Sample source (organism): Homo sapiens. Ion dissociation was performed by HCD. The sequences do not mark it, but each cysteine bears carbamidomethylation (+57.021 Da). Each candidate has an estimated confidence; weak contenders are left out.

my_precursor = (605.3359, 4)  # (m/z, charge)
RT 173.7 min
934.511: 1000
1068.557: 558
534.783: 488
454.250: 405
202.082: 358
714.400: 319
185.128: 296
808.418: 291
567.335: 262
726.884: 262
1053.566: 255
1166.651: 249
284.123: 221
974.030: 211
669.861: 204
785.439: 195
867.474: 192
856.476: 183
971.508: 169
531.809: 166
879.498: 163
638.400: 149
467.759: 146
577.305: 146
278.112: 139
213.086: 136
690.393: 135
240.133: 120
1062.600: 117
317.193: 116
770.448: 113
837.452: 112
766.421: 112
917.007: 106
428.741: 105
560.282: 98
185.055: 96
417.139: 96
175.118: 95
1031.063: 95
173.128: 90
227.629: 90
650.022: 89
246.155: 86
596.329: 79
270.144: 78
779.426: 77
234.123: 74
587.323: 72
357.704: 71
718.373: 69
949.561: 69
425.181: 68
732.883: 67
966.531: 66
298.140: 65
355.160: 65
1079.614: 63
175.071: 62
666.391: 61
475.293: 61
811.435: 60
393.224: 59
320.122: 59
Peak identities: y1 (175.118), b2 (185.128), y4++ (227.629), y2 (246.155), int PGE (284.123), y3 (317.193), int PDAA (355.160), y6++ (357.704), y7++ (393.224), y8++ (428.741), y4 (454.250), y10++ (534.783), y5 (567.335), y6 (714.400), y14++ (732.883), y7 (785.439), y8 (856.476), y16++ (867.474), y17++ (917.007), y9 (971.508), y18++ (974.030), y10 (1068.557)
Matches:
1. ALSSLNVLRPGEIPDAAFIHAAR - 99%
Molecular formula: C108H176N32O31
Calculated monoisotopic mass: 2417.3179 Da
Mass error: -1.4 ppm
Bond coverage: 15 of 22
Protein match: PAX3- and PAX7-binding protein 1 (PAXBP1, Q9Y5B6)
Neutral mass: 2417.314 Da
Residues whose order the peaks leave open: A1-L2, S3-L5, L8-R9, P10-I13